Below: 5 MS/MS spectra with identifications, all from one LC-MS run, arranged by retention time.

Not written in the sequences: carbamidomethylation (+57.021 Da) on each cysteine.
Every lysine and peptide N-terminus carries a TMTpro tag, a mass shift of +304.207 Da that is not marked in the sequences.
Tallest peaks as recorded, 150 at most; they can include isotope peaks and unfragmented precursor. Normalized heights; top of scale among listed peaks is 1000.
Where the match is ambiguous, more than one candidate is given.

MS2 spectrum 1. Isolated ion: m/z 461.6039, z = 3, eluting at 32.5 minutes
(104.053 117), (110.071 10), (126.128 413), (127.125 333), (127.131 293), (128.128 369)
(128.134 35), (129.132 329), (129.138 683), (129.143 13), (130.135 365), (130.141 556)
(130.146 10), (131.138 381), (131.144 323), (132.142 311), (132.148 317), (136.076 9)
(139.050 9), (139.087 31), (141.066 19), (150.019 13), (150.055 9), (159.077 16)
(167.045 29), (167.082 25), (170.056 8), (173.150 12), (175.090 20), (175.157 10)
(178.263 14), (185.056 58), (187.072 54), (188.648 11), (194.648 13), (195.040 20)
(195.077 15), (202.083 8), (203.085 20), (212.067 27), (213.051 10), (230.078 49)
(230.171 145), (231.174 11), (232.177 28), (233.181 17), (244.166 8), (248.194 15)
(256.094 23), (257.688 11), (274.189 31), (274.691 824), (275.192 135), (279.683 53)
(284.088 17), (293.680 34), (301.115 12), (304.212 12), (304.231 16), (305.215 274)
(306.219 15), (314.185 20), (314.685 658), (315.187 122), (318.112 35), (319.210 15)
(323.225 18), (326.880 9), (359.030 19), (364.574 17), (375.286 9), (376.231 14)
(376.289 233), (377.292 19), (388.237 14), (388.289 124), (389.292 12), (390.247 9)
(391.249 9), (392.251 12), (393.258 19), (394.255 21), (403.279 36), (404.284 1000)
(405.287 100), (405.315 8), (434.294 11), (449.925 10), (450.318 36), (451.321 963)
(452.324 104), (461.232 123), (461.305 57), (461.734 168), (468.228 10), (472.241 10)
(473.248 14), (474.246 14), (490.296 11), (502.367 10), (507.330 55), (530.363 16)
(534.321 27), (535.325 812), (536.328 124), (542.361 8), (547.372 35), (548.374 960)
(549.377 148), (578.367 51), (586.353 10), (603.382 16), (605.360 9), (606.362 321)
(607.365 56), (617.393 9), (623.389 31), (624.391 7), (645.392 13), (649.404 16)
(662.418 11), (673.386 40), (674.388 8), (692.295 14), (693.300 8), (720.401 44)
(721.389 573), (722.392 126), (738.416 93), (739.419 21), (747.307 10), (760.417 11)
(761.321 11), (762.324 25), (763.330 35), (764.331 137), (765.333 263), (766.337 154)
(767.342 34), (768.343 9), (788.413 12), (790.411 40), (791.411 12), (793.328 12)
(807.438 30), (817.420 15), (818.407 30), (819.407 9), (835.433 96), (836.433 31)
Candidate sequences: {"VMADNPK": "very strong"}
Precursor mass error: +1.0 ppm
Explained intensity: 78%
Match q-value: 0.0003
From protein: Enoyl-CoA delta isomerase 1, mitochondrial (Eci1, P42125)
Taxon: Mus musculus
Assigned peaks: 404.284 (b1); 451.321 (y1); 548.374 (y2); 274.691 (y2²⁺); 535.325 (b2); 129.138 (reporter); 721.389 (b4); 130.141 (reporter); 126.128 (reporter); 131.138 (reporter); 128.128 (reporter); 130.135 (reporter); 127.125 (reporter); 129.132 (reporter); 131.144 (reporter); 606.362 (b3); 132.148 (reporter); 132.142 (reporter); 127.131 (reporter); 305.215 (intact tag); 376.289 (a1); 549.377 (y2+i); 275.192 (y2²⁺+i); 722.392 (b4+i); 536.328 (b2+i); 104.053 (Imm-M); 452.324 (y1+i); 405.287 (b1+i); 835.433 (b5); 607.365 (b3+i); 507.330 (a2); 187.072 (internal AD); 578.367 (a3); 230.078 (internal DN); 318.112 (internal MAD); 128.134 (reporter); 836.433 (b5+i); 818.407 (b5-NH3); 807.438 (a5); 203.085 (internal MA); 175.090 (internal MA-CO); 377.292 (a1+i); 159.077 (internal AD-CO); 530.363 (y2-H2O); 817.420 (b5-H2O); 306.219 (intact tag+i); 129.143 (reporter); 645.392 (y3-NH3); 301.115 (internal ADN); 662.418 (y3); 760.417 (y4-NH3); 434.294 (y1-NH3); 130.146 (reporter); 819.407 (b5-NH3+i); 202.083 (internal DN-CO)

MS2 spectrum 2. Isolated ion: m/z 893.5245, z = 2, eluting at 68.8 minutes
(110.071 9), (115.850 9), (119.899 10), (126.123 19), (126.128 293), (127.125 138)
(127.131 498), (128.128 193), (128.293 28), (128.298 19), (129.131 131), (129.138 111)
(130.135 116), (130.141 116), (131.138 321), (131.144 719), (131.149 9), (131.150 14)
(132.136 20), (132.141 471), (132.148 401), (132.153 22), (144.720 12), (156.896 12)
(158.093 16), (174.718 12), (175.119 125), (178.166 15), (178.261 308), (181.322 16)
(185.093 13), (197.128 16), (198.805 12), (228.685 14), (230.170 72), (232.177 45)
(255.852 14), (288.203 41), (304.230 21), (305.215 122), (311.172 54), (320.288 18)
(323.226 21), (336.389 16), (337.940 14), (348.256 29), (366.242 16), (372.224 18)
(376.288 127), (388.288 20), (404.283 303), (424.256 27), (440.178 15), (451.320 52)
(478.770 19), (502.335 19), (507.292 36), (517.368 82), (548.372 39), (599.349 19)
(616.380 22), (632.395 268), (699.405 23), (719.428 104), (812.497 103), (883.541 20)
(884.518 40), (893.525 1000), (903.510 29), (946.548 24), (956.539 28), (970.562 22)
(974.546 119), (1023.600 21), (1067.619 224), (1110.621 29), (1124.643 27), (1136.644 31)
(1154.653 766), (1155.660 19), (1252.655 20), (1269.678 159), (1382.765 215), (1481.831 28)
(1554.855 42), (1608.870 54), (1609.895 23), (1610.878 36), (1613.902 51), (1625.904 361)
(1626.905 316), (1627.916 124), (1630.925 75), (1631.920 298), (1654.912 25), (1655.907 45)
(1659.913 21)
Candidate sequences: {"VLDSPSAPVNLTIR": "very strong"}
Precursor mass error: +1.3 ppm
Explained intensity: 76%
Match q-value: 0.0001
From protein: Titin (Ttn, A2ASS6)
Taxon: Mus musculus
Assigned peaks: 893.525 (parent²⁺); 1154.653 (y11); 131.144 (reporter); 127.131 (reporter); 132.141 (reporter); 132.148 (reporter); 131.138 (reporter); 404.283 (b1); 126.128 (reporter); 632.395 (b3); 1067.619 (y10); 1382.765 (y13); 128.128 (reporter); 1269.678 (y12); 127.125 (reporter); 129.131 (reporter); 376.288 (a1); 175.119 (y1); 305.215 (intact tag); 974.546 (b7); 130.135 (reporter); 130.141 (reporter); 129.138 (reporter); 719.428 (b4); 812.497 (y7); 517.368 (b2); 311.172 (internal PVN); 288.203 (y2); 884.518 (parent-H2O²⁺); 1136.644 (y11-H2O); 903.510 (b6); 956.539 (b7-H2O); 1481.831 (b12-NH3); 424.256 (internal PVNL); 946.548 (a7); 970.562 (y9); 132.153 (reporter); 616.380 (y5); 1252.655 (y12-NH3); 132.136 (reporter); 883.541 (y8); 1155.660 (y11+i); 599.349 (y5-NH3); 126.123 (reporter); 502.335 (y4); 372.224 (y3-NH3); 197.128 (internal PV); 158.093 (y1-NH3); 131.150 (reporter); 185.093 (internal SP); 131.149 (reporter)

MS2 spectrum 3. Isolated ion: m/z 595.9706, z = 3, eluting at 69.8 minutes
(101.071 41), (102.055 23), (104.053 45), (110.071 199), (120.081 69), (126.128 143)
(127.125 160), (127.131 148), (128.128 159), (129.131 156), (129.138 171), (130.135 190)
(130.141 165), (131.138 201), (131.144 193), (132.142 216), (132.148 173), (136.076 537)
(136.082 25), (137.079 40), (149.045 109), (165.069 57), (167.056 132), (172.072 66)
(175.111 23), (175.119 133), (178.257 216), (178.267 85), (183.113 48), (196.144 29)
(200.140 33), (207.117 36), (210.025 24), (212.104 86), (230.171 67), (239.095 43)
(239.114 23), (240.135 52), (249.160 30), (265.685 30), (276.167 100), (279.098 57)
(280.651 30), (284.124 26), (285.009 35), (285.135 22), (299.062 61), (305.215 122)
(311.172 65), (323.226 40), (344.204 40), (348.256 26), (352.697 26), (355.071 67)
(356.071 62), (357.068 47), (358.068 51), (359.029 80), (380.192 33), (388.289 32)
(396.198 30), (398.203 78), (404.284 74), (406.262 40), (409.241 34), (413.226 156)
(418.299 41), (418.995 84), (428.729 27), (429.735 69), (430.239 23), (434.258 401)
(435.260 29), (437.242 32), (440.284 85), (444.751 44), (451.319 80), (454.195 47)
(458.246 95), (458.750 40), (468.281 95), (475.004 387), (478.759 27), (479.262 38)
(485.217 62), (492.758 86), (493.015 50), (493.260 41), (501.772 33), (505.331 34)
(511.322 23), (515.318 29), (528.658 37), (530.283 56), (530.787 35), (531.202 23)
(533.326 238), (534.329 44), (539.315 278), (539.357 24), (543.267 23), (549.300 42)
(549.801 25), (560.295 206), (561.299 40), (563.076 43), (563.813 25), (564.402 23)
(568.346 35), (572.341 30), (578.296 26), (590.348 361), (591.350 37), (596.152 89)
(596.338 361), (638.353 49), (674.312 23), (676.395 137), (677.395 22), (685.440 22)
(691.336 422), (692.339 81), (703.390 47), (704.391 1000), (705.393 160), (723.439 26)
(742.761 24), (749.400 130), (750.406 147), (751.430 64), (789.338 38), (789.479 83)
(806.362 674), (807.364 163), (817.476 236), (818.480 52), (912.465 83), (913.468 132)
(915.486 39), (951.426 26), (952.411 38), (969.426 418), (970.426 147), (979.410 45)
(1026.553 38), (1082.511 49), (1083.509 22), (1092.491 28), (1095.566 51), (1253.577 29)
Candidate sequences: {"EVGNLYDMFHTR": "very strong"}
Precursor mass error: +3.3 ppm
Explained intensity: 63%
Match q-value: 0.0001
From protein: Deoxynucleoside triphosphate triphosphohydrolase SAMHD1 (Samhd1, Q60710)
Taxon: Mus musculus
Assigned peaks: 704.391 (b4); 806.362 (y6); 136.076 (Imm-Y); 691.336 (y5); 969.426 (y7); 434.258 (b1); 590.348 (b3); 533.326 (b2); 817.476 (b5); 132.142 (reporter); 560.295 (y4); 131.138 (reporter); 110.071 (Imm-H); 131.144 (reporter); 130.135 (reporter); 132.148 (reporter); 129.138 (reporter); 130.141 (reporter); 807.364 (y6+i); 127.125 (reporter); 705.393 (b4+i); 128.128 (reporter); 413.226 (y3); 129.131 (reporter); 127.131 (reporter); 970.426 (y7+i); 126.128 (reporter); 676.395 (a4); 175.119 (y1); 305.215 (intact tag); 276.167 (y2); 789.479 (a5); 692.339 (y5+i); 120.081 (Imm-F); 172.072 (internal GN); 485.217 (y7²⁺); 279.098 (internal YD); 818.480 (b5+i); 1095.566 (b7); 1082.511 (y8); 104.053 (Imm-M); 534.329 (b2+i); 561.299 (y4+i); 137.079 (Imm-Y+i); 406.262 (a1); 789.338 (y6-NH3); 591.350 (b3+i); 207.117 (y3²⁺); 505.331 (a2); 280.651 (y4²⁺); 572.341 (b3-H2O); 396.198 (y3-NH3); 435.260 (b1+i); 1253.577 (y10); 515.318 (b2-H2O); 543.267 (y4-NH3); 531.202 (internal DMFH); 102.055 (Imm-E); 674.312 (y5-NH3); 239.114 (internal HT); 677.395 (a4+i); 285.135 (internal FH); 1083.509 (y8+i)

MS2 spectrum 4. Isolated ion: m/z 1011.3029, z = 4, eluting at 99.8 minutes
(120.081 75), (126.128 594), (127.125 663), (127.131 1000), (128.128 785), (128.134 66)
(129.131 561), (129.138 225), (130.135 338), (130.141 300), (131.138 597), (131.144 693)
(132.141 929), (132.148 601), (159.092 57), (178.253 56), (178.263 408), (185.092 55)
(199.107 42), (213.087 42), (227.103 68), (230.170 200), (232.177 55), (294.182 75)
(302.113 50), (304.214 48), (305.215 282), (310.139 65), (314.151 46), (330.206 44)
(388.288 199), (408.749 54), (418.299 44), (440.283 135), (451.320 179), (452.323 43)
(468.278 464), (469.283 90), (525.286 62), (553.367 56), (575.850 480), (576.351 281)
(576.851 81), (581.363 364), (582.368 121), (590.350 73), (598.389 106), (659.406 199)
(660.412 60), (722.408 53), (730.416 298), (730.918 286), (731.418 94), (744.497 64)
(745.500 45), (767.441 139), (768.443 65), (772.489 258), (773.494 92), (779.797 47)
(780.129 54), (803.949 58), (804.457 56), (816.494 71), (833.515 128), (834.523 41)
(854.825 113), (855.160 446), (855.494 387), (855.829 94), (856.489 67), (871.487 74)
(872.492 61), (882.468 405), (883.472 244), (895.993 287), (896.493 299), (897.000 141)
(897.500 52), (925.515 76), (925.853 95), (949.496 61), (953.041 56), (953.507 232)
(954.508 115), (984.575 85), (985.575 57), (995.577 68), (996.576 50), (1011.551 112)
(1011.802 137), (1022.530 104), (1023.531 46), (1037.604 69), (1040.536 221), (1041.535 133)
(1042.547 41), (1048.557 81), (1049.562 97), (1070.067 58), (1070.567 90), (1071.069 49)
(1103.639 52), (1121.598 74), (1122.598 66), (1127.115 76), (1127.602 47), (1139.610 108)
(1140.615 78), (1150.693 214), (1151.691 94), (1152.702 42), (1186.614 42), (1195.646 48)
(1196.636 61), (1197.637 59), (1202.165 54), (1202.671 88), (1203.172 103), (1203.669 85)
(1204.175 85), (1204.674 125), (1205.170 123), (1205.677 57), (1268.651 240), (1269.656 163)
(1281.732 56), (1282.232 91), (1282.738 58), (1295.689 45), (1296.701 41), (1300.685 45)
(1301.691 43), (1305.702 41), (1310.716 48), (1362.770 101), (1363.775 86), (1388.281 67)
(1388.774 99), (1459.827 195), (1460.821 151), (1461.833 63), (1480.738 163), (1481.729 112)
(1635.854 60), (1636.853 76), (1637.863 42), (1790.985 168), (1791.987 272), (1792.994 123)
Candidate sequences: {"YLWDASVEPDPEKIPSFPPDLGFPERK": "very strong"}
Precursor mass error: +2.9 ppm
Explained intensity: 78%
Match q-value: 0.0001
From protein: NADH dehydrogenase [ubiquinone] 1 beta subcomplex subunit 7 (Ndufb7, Q9CR61)
Taxon: Mus musculus
Assigned peaks: 127.131 (reporter); 132.141 (reporter); 128.128 (reporter); 131.144 (reporter); 127.125 (reporter); 132.148 (reporter); 131.138 (reporter); 126.128 (reporter); 129.131 (reporter); 575.850 (y7²⁺); 468.278 (b1); 882.468 (b4); 581.363 (b2); 130.135 (reporter); 130.141 (reporter); 896.493 (y13²⁺+i); 730.416 (y10²⁺); 895.993 (y13²⁺); 730.918 (y10²⁺+i); 305.215 (intact tag); 576.351 (y7²⁺+i); 1791.987 (y13+i); 772.489 (internal PEKI); 883.472 (b4+i); 1268.651 (b8); 953.507 (b5); 129.138 (reporter); 1040.536 (b6); 1150.693 (y7); 659.406 (internal PEK); 1459.827 (y10); 451.320 (y1); 1790.985 (y13); 1480.738 (b10); 1269.656 (b8+i); 1460.821 (y10+i); 897.000 (y13²⁺+2i); 767.441 (b3); 440.283 (a1); 1041.535 (b6+i); 833.515 (y4); 1792.994 (y13+2i); 582.368 (b2+i); 954.508 (b5+i); 854.825 (y17³⁺); 1481.729 (b10+i); 1139.610 (b7); 1022.530 (b6-H2O); 1362.770 (y9); 925.853 (y19³⁺+i); 731.418 (y10²⁺+2i); 1151.691 (y7+i); 773.494 (internal PEKI+i); 1282.232 (y17²⁺+i); 1070.567 (b13²⁺+i); 469.283 (b1+i); 1363.775 (y9+i); 984.575 (internal PDPEKI); 576.851 (y7²⁺+2i); 1140.615 (b7+i); 925.515 (y19³⁺); 120.081 (Imm-F); 871.487 (internal PDPEK); 1121.598 (b7-H2O); 816.494 (y4-NH3); 1037.604 (y6); 227.103 (internal EP); 128.134 (reporter); 1122.598 (b7-H2O+i); 768.443 (b3+i); 310.139 (internal PDP); 1461.833 (y10+2i); 872.492 (internal PDPEK+i); 660.412 (internal PEK+i); 1070.067 (b13²⁺); 803.949 (y11²⁺); 1282.738 (y17²⁺+2i); 985.575 (internal PDPEKI+i); 159.092 (Imm-W); 1281.732 (y17²⁺); 553.367 (a2); 804.457 (y11²⁺+i); 185.092 (internal PS); 408.749 (y4-NH3²⁺); 897.500 (y13²⁺+3i); 302.113 (internal WD); 1071.069 (b13²⁺+2i); 304.214 (y2²⁺); 1023.531 (b6-H2O+i); 452.323 (y1+i); 213.087 (internal PD); 1152.702 (y7+2i); 199.107 (internal EP-CO); 834.523 (y4+i); 1042.547 (b6+2i)

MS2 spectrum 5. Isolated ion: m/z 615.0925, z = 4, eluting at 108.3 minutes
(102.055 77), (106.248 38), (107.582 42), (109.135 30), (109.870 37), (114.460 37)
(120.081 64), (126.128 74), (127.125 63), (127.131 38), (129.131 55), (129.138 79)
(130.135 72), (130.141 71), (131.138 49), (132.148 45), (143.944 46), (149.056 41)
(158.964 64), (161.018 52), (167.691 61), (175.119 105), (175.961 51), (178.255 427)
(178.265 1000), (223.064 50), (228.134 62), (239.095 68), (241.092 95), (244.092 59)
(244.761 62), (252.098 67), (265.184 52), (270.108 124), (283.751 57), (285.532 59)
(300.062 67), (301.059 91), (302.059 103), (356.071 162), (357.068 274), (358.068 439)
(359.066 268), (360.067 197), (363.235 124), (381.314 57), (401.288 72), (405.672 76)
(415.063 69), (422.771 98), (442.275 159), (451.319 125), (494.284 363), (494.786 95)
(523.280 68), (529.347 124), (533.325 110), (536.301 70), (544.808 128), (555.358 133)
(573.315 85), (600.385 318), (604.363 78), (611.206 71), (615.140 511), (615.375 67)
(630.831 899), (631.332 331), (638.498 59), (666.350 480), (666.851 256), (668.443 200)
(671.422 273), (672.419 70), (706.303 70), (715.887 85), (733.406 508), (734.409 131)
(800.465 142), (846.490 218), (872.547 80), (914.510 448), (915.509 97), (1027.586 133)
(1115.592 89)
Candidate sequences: {"HILGFDTGDAVLNEAAQILR": "very strong"}
Precursor mass error: +2.5 ppm
Explained intensity: 47%
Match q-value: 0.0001
From protein: RNA transcription, translation and transport factor protein (RTRAF, Q9CQE8)
Taxon: Mus musculus
Assigned peaks: 630.831 (b9²⁺); 666.350 (b10²⁺); 914.510 (y8); 494.284 (b6²⁺); 631.332 (b9²⁺+i); 600.385 (y5); 671.422 (y6); 666.851 (b10²⁺+i); 668.443 (b3); 442.275 (b1); 800.465 (y7); 555.358 (b2); 1027.586 (y9); 544.808 (b7²⁺); 363.235 (b4²⁺); 529.347 (y4); 175.119 (y1); 915.509 (y8+i); 494.786 (b6²⁺+i); 573.315 (b8²⁺); 715.887 (b11²⁺); 129.138 (reporter); 102.055 (Imm-E); 126.128 (reporter); 401.288 (y3); 130.135 (reporter); 130.141 (reporter); 672.419 (y6+i); 120.081 (Imm-F); 127.125 (reporter); 228.134 (internal LN); 244.092 (internal NE); 129.131 (reporter); 131.138 (reporter); 132.148 (reporter); 127.131 (reporter)

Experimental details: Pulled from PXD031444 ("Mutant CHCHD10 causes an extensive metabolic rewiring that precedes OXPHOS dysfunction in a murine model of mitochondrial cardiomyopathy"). Sample: Mus musculus. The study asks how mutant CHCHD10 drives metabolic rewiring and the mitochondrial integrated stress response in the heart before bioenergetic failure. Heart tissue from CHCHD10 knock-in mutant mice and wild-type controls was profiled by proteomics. Experimental condition: material: heart. The proteins underwent trypsin digestion. The mass spectrometer used was Orbitrap Fusion Lumos, with HCD as the fragmentation method.